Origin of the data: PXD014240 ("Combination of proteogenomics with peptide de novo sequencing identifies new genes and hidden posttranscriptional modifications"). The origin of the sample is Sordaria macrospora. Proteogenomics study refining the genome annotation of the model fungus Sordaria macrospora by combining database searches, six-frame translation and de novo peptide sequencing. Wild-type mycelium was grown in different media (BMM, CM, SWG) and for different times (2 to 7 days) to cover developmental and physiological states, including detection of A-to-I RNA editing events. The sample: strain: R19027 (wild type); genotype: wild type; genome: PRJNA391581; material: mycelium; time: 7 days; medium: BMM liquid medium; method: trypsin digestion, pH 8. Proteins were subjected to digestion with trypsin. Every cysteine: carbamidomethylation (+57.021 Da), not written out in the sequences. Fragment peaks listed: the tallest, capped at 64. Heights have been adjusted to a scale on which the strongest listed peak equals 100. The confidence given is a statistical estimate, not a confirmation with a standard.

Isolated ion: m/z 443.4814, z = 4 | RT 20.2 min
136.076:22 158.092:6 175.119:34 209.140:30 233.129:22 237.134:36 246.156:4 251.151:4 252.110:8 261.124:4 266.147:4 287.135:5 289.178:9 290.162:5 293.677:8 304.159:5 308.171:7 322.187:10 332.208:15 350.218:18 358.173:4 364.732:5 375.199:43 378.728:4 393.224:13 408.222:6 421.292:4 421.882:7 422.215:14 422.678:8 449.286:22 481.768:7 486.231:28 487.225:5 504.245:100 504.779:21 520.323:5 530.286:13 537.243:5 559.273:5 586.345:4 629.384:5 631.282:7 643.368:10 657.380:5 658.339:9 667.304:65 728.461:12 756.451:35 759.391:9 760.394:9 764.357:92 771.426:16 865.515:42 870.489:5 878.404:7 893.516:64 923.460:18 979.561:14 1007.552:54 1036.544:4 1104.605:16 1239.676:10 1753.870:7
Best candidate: HVLVHGLHNPYEAER (99%)
Calculated monoisotopic mass: 1769.8962 Da | Intensity explained: 79% | Cleavages seen: 13 of 14 | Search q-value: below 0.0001 | Species: Sordaria macrospora | Neutral mass: 1769.896 Da | Residues the ladder does not order: H1-V2
Fragment assignments:
136.076 22 imm Y
158.092 6 y1-NH3
175.119 34 y1
209.140 30 a2
233.129 22 PY-CO internal
237.134 36 b2
246.156 4 n/a
251.151 4 LH internal
252.110 8 HN internal
261.124 4 PY internal
266.147 4 n/a
287.135 5 y2-NH3
289.178 9 n/a
290.162 5 n/a
293.677 8 b5^2
304.159 5 y2
308.171 7 HGL internal
322.187 10 b6^2
332.208 15 b3-H2O
350.218 18 b3
358.173 4 y3-NH3
364.732 5 n/a
375.199 43 y3
378.728 4 b7^2
393.224 13 n/a
408.222 6 n/a
421.292 4 a4
421.882 7 n/a
422.215 14 GLHN internal
422.678 8 n/a
449.286 22 b4
481.768 7 n/a
486.231 28 y4-H2O
487.225 5 n/a
504.245 100 y4
504.779 21 n/a
520.323 5 n/a
530.286 13 n/a
537.243 5 n/a
559.273 5 n/a
586.345 4 b5
629.384 5 n/a
631.282 7 n/a
643.368 10 b6
657.380 5 n/a
658.339 9 n/a
667.304 65 y5
728.461 12 a7
756.451 35 b7
759.391 9 n/a
760.394 9 n/a
764.357 92 y6
771.426 16 n/a
865.515 42 a8
870.489 5 n/a
878.404 7 y7
893.516 64 b8
923.460 18 n/a
979.561 14 a9
1007.552 54 b9
1036.544 4 n/a
1104.605 16 b10
1239.676 10 n/a
1753.870 7 n/a